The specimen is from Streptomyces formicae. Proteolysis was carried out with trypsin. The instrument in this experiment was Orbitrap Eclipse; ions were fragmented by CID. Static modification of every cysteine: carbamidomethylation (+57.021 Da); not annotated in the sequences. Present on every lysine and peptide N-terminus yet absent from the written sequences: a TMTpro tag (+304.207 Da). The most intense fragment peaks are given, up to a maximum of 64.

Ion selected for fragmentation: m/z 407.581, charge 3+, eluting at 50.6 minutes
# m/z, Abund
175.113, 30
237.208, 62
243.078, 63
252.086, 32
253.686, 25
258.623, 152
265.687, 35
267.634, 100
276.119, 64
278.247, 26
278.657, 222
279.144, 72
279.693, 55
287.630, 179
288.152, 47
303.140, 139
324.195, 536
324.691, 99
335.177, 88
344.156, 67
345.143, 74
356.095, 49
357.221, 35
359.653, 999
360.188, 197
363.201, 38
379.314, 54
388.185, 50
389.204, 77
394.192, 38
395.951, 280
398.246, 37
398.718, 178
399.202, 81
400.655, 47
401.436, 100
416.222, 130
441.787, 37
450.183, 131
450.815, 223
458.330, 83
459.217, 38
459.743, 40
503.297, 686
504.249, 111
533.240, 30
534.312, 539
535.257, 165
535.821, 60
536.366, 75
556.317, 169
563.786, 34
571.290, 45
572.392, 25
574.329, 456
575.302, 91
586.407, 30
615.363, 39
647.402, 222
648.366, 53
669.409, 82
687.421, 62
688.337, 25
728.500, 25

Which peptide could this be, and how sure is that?
TQIASLQR (0.99)

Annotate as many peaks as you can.
175.113 = y1 | 503.297 = y4 | 574.329 = y5 | 687.421 = y6 | 534.312 = b2 | 647.402 = b3 | 398.246 = y3-H2O | 556.317 = y5-H2O | 278.657 = y5-H2O 2+ | 669.409 = y6-H2O